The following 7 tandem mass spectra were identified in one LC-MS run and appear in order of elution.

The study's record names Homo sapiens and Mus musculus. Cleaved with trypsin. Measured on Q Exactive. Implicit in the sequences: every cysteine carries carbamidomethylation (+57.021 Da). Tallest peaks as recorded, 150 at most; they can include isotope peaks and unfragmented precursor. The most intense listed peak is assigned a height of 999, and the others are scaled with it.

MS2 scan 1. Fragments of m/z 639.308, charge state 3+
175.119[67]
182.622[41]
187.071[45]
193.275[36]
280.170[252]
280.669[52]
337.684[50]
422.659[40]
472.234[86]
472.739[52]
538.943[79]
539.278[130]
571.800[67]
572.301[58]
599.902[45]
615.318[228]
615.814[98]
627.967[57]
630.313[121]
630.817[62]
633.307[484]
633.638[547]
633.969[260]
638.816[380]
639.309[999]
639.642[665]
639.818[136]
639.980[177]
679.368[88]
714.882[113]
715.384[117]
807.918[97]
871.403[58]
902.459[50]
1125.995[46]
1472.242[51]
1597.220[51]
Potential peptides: {"EGDGEAKSAKPGDDVRER": "99%"}
Modifications: none; Calculated monoisotopic mass: 1914.9031 Da; Matched intensity: 81%; Order not fixed by the main ion series: E1-G2, G4-E5, A9-K10, P11-D13, V15-E17
Annotation: y1 (175.12); b2 (187.07); y4²⁺ (280.17); y4²⁺ 13C (280.67); y5²⁺ (337.68); y8²⁺ (472.23); y8²⁺ 13C (472.74); y15³⁺ (538.94); y15³⁺ 13C (539.28); y10²⁺ (571.80); y10²⁺ 13C (572.30); y11²⁺ (615.32); y11²⁺ 13C (615.81); parent-H2O³⁺ (633.31); parent-H2O³⁺ 13C (633.64); parent-H2O³⁺ 13C2 (633.97); parent³⁺ (639.31); parent³⁺ 13C (639.64); parent³⁺ 13C2 (639.98); y12²⁺ (679.37); y13²⁺ (714.88); y13²⁺ 13C (715.38); y15²⁺ (807.92); b17²⁺ (871.40)

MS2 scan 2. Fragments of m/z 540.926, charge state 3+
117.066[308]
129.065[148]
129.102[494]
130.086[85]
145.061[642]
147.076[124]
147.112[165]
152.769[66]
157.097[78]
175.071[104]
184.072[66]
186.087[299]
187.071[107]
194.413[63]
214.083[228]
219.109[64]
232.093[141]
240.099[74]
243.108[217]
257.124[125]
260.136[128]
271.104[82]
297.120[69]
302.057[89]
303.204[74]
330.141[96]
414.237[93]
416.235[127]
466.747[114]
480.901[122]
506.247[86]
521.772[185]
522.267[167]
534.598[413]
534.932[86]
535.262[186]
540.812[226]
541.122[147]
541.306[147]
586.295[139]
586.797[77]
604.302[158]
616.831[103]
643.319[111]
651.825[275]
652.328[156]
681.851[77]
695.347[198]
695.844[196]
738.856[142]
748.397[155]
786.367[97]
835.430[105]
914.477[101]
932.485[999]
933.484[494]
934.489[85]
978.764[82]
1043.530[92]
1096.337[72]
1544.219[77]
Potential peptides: {"SGSSGGQQPSGMKEGVK": "99%"}
Modifications: none; Calculated monoisotopic mass: 1619.7573 Da; Matched intensity: 70%; Order not fixed by the main ion series: S1-G2, G5-Q8, G11-E14, G15-V16
Annotation: a2 (117.07); y1-H2O (129.10); y1-NH3 (130.09); b2 (145.06); internal-SS-CO (147.08); y1 (147.11); internal-GV (157.10); internal-SS (175.07); internal-GQ (186.09); internal-EG (187.07); b3-H2O (214.08); b3 (232.09); internal-GGQ (243.11); internal-QQ (257.12); y3 (303.20); internal-SGGQ (330.14); y4-H2O (414.24); y9²⁺ (466.75); y10-H2O²⁺ (521.77); y10-NH3²⁺ (522.27); y11-NH3²⁺ (586.30); y11-NH3²⁺ 13C (586.80); y13-NH3²⁺ (643.32); y13²⁺ (651.83); y13²⁺ 13C (652.33); y14²⁺ (695.35); y14²⁺ 13C (695.84); y15²⁺ (738.86); y7 (748.40); y8 (835.43); y9-H2O (914.48); y9 (932.49); y9 13C (933.48); y9 13C2 (934.49); y10-NH3 (1043.53)

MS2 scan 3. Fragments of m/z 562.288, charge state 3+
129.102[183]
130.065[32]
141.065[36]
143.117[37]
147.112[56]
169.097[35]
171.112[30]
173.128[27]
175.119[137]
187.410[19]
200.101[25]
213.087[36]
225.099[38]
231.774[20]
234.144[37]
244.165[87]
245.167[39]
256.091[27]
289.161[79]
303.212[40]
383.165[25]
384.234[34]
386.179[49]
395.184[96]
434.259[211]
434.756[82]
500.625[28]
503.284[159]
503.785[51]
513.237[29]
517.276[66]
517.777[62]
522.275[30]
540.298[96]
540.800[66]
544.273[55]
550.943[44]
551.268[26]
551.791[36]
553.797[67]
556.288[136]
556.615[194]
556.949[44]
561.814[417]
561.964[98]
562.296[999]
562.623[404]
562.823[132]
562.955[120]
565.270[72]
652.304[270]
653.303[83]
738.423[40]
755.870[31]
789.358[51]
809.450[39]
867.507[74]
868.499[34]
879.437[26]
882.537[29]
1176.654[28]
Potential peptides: {"GGLRKPEASHSFENR": "99%"}
Modifications: none; Calculated monoisotopic mass: 1683.8441 Da; Matched intensity: 28%; Order not fixed by the main ion series: G1-R4, K5-E7, A8-S9, F12-E13
Annotation: internal-GL-CO (143.12); internal-GL (171.11); y1 (175.12); internal-SH (225.10); y2 (289.16); internal-ASHS (383.17); b4 (384.23); y6-H2O²⁺ (386.18); y6²⁺ (395.18); b10²⁺ (517.28); b10²⁺ 13C (517.78); b11-H2O²⁺ (551.79); parent-H2O³⁺ (556.29); parent-NH3³⁺ (556.62); parent-NH3³⁺ 13C (556.95); y4 (565.27); y5 (652.30); y5 13C (653.30); b7 (738.42); b14²⁺ (755.87); y6 (789.36)

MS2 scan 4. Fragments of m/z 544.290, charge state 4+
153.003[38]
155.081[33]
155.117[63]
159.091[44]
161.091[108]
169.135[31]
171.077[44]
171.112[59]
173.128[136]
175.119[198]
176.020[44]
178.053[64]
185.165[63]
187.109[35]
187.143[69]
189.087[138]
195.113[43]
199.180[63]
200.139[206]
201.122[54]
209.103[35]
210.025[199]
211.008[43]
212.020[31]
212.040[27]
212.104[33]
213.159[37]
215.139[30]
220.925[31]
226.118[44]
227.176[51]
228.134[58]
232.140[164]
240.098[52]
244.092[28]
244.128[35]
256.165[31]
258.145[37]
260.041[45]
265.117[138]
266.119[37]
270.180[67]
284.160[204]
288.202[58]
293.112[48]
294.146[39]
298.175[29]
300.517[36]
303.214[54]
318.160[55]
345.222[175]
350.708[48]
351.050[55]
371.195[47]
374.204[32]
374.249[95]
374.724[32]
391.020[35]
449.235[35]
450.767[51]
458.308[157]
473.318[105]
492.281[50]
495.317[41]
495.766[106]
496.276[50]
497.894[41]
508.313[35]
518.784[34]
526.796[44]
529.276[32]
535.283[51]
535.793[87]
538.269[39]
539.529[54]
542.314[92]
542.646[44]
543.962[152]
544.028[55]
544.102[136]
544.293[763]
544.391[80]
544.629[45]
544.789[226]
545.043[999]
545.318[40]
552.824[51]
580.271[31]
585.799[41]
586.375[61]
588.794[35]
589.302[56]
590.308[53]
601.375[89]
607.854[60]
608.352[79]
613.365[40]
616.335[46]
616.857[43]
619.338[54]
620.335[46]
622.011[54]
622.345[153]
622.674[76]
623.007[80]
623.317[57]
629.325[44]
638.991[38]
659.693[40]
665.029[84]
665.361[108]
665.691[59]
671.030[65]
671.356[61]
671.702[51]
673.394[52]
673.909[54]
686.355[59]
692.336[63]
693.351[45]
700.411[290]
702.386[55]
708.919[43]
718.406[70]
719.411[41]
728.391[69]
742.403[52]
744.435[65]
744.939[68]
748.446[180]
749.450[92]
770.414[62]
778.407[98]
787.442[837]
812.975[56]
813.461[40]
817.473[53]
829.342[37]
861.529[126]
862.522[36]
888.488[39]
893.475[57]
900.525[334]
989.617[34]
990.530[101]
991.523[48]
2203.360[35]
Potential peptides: {"YEQEHAAIQDKLFQVAKR": "99%"}
Modifications: none; Calculated monoisotopic mass: 2173.1280 Da; Matched intensity: 19%; Order not fixed by the main ion series: Q3-E4
Annotation: y1 (175.12); internal-AAI (256.17); a2 (265.12); a2 13C (266.12); b2 (293.11); y2 (303.21); y3 (374.25); y6²⁺ (374.72); y4 (473.32); y8²⁺ (495.32); y14³⁺ (542.31); y14³⁺ 13C (542.65); y9²⁺ (552.82); y5 (601.38); y10-H2O²⁺ (607.85); y10-NH3²⁺ (608.35); y10²⁺ (616.86); y17³⁺ (671.03); y11²⁺ (673.39); y12-NH3²⁺ (700.41); y12²⁺ (708.92); y13²⁺ (744.44); y13²⁺ 13C (744.94); y6 (748.45); y6 13C (749.45); y14²⁺ (812.98); b7 (829.34); y7 (861.53); y8 (989.62)

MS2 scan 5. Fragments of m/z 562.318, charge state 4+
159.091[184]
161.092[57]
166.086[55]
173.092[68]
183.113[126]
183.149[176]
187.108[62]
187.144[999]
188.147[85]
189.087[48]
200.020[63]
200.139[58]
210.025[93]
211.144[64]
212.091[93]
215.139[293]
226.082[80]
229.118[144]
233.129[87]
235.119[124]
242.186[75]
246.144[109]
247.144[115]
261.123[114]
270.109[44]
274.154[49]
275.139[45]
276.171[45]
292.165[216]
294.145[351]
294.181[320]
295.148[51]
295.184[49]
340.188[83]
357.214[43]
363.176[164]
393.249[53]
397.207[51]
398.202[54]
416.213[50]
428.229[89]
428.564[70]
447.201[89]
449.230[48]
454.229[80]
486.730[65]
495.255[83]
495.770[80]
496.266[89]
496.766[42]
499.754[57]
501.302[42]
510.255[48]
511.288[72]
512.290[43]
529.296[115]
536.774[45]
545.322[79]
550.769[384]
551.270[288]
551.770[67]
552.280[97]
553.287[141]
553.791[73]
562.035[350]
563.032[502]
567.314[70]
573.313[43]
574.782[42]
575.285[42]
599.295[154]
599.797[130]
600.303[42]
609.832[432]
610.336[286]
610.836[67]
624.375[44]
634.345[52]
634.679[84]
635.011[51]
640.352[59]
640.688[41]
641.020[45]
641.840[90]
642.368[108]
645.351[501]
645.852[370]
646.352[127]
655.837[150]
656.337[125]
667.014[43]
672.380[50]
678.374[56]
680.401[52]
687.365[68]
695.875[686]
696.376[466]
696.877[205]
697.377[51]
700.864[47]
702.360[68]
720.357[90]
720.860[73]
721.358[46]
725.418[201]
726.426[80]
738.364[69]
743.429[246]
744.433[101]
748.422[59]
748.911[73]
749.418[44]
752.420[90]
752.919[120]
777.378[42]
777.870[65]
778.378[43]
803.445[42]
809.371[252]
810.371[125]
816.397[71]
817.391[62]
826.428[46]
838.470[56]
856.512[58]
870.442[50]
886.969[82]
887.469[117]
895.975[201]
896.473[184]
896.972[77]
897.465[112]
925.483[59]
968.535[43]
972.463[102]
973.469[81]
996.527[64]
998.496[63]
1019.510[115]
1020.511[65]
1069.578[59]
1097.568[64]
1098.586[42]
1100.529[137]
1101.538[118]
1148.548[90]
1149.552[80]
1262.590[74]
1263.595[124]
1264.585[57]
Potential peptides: {"TILKDATLTALDRGQQQVFK": "99%"}
Modifications: none; Calculated monoisotopic mass: 2245.2430 Da; Matched intensity: 41%; Order not fixed by the main ion series: T1-I2, D5-T7, D12-Q17, F19-K20
Annotation: a2 (187.14); a2 13C (188.15); b2 (215.14); y2-H2O (276.17); y2 (294.18); y2 13C (295.18); internal-LKD (357.21); y3 (393.25); internal-KDAT (416.21); y9²⁺ (553.29); y9²⁺ 13C (553.79); y10²⁺ (609.83); y10²⁺ 13C (610.34); y10²⁺ 13C2 (610.84); b6-H2O (624.38); y17³⁺ (640.35); y17³⁺ 13C (640.69); y17³⁺ 13C2 (641.02); y11²⁺ (645.35); y11²⁺ 13C (645.85); y11²⁺ 13C2 (646.35); y12-NH3²⁺ (687.37); y12²⁺ (695.88); y12²⁺ 13C (696.38); y12²⁺ 13C2 (696.88); y12²⁺ 13C3 (697.38); b7-H2O (725.42); b7-H2O 13C (726.43); b7 (743.43); b7 13C (744.43); parent³⁺ (749.42); y13²⁺ (752.42); y13²⁺ 13C (752.92); b8 (856.51); y16-H2O²⁺ (886.97); y16-H2O²⁺ 13C (887.47); y16²⁺ (895.98); y16²⁺ 13C (896.47); y16²⁺ 13C2 (896.97); b18-NH3²⁺ (968.54)

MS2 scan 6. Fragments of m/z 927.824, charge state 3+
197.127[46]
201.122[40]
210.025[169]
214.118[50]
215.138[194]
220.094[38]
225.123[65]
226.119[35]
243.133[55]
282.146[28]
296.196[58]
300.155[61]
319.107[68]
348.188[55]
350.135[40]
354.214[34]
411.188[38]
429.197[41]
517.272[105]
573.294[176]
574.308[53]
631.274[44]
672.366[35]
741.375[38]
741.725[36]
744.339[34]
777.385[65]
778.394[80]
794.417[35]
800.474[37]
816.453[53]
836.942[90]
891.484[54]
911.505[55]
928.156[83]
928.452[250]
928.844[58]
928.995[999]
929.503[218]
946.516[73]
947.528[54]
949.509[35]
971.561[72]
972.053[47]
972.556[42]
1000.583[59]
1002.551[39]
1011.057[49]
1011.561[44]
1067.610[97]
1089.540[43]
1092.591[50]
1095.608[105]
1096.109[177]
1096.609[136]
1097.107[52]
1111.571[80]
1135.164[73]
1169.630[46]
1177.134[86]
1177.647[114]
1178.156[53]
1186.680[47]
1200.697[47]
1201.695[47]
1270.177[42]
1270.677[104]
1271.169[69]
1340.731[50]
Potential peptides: {"ELGEYGLQAYTEVKTVTVKVPQKNS": "99%"}
Modifications: none; Calculated monoisotopic mass: 2780.4596 Da; Matched intensity: 34%; Order not fixed by the main ion series: E1-L2, G6-Q8, A9-K14, T15-V16, T17-V18, P21-Q22, N24-S25
Annotation: a2 (215.14); y2 (220.09); b2-H2O (225.12); b2 (243.13); b3-H2O (282.15); b3 (300.16); y3 (348.19); internal-GEY (350.14); internal-PQK (354.21); b4-H2O (411.19); b4 (429.20); y5 (573.29); b6-H2O (631.27); y6 (672.37); y7 (800.47); y17²⁺ (946.52); y9 (1000.58); y20²⁺ (1095.61); y20²⁺ 13C (1096.11); y20²⁺ 13C2 (1096.61); y20²⁺ 13C3 (1097.11); y21²⁺ (1177.13); y11 (1200.70); y11 13C (1201.70); y23²⁺ (1270.18); y23²⁺ 13C (1270.68); y23²⁺ 13C2 (1271.17)

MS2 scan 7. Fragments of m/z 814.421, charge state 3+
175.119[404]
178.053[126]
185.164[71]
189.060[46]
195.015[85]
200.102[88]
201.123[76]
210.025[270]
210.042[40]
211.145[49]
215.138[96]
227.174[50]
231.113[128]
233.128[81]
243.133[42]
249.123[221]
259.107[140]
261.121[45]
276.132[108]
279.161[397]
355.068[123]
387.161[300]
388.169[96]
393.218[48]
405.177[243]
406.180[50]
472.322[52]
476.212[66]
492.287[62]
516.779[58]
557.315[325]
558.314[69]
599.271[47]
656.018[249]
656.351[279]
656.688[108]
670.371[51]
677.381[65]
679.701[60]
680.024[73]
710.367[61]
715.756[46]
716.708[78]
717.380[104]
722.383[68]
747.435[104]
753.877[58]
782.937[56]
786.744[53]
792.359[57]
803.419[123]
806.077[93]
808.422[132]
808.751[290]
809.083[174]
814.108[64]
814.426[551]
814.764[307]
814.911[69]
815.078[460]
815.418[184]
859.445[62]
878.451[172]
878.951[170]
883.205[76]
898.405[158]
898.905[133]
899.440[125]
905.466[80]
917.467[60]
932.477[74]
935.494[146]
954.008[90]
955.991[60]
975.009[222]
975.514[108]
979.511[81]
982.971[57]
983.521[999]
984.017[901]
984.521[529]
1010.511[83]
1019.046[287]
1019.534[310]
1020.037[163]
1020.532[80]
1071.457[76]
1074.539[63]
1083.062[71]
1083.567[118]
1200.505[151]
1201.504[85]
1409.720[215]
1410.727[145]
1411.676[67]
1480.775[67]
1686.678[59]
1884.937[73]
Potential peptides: {"EFQAPIGSEEGLRLLEDPERR": "90%"}
Modifications: none; Calculated monoisotopic mass: 2440.2347 Da; Matched intensity: 49%; Order not fixed by the main ion series: E1-F2, P5-I6, G7-E10, G11-D17, P18-R20
Annotation: y1 (175.12); internal-QA (200.10); internal-PI (211.15); internal-LE-CO (215.14); internal-LL (227.17); internal-LE (243.13); a2 (249.12); b2-H2O (259.11); internal-FQ (276.13); y4²⁺ (279.16); b3-H2O (387.16); b3 (405.18); b3 13C (406.18); b4 (476.21); y4 (557.32); y4 13C (558.31); y11²⁺ (677.38); y19³⁺ (722.38); parent-H2O³⁺ (808.42); parent-NH3³⁺ (808.75); parent-NH3³⁺ 13C (809.08); y15²⁺ (878.45); y15²⁺ 13C (878.95); y17-NH3²⁺ (975.01); y17-NH3²⁺ 13C (975.51); b18-NH3²⁺ (982.97); y17²⁺ (983.52); y17²⁺ 13C (984.02); y17²⁺ 13C2 (984.52); y18²⁺ (1019.05); b10-NH3 (1071.46); y19²⁺ (1083.06); y19²⁺ 13C (1083.57); b17 (1884.94)